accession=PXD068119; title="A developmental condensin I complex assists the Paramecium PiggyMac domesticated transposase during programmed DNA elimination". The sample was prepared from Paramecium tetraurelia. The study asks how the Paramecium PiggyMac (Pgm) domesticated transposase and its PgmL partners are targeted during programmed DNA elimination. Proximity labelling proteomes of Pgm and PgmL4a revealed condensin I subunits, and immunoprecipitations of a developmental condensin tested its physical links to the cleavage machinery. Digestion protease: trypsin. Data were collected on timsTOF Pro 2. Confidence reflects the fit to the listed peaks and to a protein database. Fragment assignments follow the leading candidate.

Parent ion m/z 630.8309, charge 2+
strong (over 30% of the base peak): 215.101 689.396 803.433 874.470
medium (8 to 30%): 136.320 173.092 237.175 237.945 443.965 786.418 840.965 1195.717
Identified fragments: 689.396: y6 | 803.433: y7 | 874.470: y8 | 215.101: b2 | 786.418: y7-NH3 | 173.092: int. AT
Peptide: VDATANTQLATR
ID confidence: 90%
Formula: C51H89N17O20
Calculated monoisotopic mass: 1259.6470 Da
Share of listed intensity explained: 74%
Backbone bonds with an ion: 4 of 11
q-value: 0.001
Neutral mass: 1259.647 Da
Order not shown by the fragments: V1-D2, A3-T4, T7-R12